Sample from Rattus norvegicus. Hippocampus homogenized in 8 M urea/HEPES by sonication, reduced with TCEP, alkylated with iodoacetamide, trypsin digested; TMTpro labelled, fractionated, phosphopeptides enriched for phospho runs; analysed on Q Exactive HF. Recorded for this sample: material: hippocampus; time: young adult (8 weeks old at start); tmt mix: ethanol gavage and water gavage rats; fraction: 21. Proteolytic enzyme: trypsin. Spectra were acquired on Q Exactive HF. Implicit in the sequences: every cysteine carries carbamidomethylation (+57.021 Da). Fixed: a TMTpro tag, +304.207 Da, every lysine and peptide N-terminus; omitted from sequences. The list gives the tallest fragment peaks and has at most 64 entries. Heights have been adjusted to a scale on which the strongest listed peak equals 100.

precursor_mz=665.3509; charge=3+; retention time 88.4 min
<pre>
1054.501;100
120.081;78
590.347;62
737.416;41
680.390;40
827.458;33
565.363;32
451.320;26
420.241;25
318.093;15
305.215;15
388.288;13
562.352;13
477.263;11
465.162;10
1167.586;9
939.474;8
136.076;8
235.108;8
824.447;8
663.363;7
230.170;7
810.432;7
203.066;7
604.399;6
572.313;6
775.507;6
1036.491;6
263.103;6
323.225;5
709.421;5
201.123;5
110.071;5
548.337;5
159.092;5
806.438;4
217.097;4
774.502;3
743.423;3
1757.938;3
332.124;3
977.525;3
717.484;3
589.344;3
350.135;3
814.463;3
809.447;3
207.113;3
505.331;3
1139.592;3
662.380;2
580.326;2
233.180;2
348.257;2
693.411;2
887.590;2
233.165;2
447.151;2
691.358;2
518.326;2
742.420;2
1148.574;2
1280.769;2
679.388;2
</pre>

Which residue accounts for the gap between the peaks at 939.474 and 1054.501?
Taking the difference yields 115.027, in agreement with aspartate (D), residue mass 115.027.

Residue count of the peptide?
Length: 12 residues.

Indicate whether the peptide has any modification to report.
Yes; deamidation on N1.

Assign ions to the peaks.
451.320 = y1 +K; 565.363 = y2 +N; 680.390 = y3 +D; 827.458 = y4 +F; 420.241 = b1 +N[Deamidated]; 477.263 = b2 +G; 590.347 = b3 +I; 737.416 = b4 +F; 824.447 = b5 +S; 939.474 = b6 +D; 1054.501 = b7 +D; 1167.586 = b8 +I; 548.337 = y2-NH3; 662.380 = y3-H2O; 663.363 = y3-NH3; 809.447 = y4-H2O; 810.432 = y4-NH3; 806.438 = b5-H2O; 1036.491 = b7-H2O; 562.352 = a3; 709.421 = a4; 1139.592 = a8; 203.066 = internal-SD; 207.113 = internal-FS-CO; 217.097 = internal-FS-H2O; 235.108 = internal-FS; 263.103 = internal-FD; 318.093 = internal-SDD; 332.124 = internal-FSD-H2O; 350.135 = internal-FSD; 465.162 = internal-FSDD; 120.081 = Imm-F; 305.215 = cleaved tag

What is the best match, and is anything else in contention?
1. N[Deamidated]GIFSDDIFDNK (prob. 0.99)

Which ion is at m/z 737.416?
Assignment for m/z 737.416: b4, i.e. the first 4 residues (NGIF), charge 1+.

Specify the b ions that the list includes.
b1, b2, b3, b4, b5, b6, b7 and b8.

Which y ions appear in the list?
y1, y2, y3 and y4.

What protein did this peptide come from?
Interferon-induced, double-stranded RNA-activated protein kinase (Eif2ak2, Q63184), residues 461 to 472.